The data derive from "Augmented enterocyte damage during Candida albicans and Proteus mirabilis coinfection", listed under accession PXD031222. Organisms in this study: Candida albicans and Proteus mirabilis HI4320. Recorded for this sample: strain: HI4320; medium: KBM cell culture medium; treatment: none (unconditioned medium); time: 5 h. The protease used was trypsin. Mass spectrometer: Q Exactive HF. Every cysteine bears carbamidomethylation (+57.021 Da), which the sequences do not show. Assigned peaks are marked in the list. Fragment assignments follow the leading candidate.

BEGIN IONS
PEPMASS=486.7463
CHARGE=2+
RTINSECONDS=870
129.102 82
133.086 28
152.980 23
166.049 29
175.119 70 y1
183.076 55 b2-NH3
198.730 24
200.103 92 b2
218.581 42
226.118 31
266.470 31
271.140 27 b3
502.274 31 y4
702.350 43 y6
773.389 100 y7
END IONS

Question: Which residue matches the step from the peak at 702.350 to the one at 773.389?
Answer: Gap: 71.039 | Match: alanine (A) | Residue mass: 71.037

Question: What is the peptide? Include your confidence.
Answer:
1) AQAAEQAQR (99%)

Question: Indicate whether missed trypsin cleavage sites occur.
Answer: No.

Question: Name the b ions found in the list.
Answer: b2 and b3.

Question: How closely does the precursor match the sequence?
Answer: The error is -0.4 ppm, given a calculated m/z of 486.7465.

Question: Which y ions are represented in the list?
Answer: y1, y4, y6 and y7.